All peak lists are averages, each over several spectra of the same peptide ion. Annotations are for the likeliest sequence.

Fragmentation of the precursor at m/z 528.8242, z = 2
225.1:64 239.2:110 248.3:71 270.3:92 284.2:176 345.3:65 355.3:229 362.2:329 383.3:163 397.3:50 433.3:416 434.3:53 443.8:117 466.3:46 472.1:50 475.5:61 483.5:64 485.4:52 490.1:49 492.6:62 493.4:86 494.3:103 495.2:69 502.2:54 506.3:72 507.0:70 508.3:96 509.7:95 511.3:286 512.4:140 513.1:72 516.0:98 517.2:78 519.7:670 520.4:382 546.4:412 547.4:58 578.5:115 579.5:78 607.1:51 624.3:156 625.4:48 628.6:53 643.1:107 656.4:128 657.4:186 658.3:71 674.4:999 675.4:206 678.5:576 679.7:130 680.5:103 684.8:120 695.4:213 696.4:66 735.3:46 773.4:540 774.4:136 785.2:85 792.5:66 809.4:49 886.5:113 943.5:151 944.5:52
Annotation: {"y_3": 362.2, "y_4": 433.3, "y_5": 546.4, "y_6": 674.4, "y_7": 773.4, "y_8": 886.5, "y_8 2+": 443.8, "y_9": 943.5, "b_3": 284.2, "b_4": 383.3, "b_5": 511.3, "b_6": 624.3, "b_7": 695.4, "b_8": 809.4, "y_6-H2O": 656.4, "b_5-H2O": 493.4, "b_5-NH3": 494.3, "b_8-NH3": 792.5, "a_4": 355.3, "precursor-H2O 2+": 519.7, "y_4 isotope": 434.3, "y_5 isotope": 547.4, "b_6 isotope": 625.4, "y_6 isotope": 675.4, "b_7 isotope": 696.4, "y_7 isotope": 774.4, "y_9 isotope": 944.5}
Likeliest peptide: IGLVQLANTK (near certain)
Mods: none; Formula: C47H85N13O14; Theoretical neutral mass: 1055.6339 Da; Share of listed intensity explained: 61%; Bond coverage: 8 of 9; Protein: Hydrolase C26A3.11 (SPAC26A3.11, Q10166); Stretches of unproven order: T9-K10

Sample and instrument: The sample comes from Schizosaccharomyces pombe. The peptide ions were fragmented by CID. Fragments were measured at unit resolution, so match them within 0.5 m/z.